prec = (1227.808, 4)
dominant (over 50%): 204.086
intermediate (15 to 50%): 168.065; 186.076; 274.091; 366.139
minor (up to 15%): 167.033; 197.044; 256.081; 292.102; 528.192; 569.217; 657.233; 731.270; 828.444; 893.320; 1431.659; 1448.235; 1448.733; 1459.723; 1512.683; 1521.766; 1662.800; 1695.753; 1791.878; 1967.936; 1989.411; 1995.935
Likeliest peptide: unknown
Precursor neutral mass: 4907.203 Da

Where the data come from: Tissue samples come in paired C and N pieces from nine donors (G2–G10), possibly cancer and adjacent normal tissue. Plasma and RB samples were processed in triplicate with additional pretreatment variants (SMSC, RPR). The digesting enzyme was trypsin. The spectra were recorded with HCD fragmentation.